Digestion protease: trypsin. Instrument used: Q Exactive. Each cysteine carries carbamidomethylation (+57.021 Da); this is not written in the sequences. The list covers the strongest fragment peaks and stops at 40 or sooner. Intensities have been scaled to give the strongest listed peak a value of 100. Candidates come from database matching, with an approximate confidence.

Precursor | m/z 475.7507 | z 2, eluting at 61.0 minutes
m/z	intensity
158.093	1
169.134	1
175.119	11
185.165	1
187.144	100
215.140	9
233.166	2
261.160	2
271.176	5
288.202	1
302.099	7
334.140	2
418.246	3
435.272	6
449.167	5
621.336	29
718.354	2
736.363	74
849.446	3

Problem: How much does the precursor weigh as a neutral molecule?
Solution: Result 949.487 Da; calc: (m/z − 1.00728) × 2.

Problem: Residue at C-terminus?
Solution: R = arginine.

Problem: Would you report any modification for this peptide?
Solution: None to report.

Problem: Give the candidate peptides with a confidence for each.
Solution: TIDGEFIR (confidence 99%)

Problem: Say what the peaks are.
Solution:
158.09	y1-17
175.12	y1
187.14	a2
215.14	b2
233.17	FI-28 internal
261.16	FI internal
271.18	y2-17
288.20	y2
302.10	DGE internal
334.14	GEF internal
418.25	y3-17
435.27	y3
449.17	DGEF internal
621.34	y5
718.35	y6-18
736.36	y6
849.45	y7

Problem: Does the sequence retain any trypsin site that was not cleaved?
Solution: Zero.

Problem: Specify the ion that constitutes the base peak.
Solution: That's a2 at m/z 187.144, in other words the first 2 residues (TI), charge 1+, minus CO.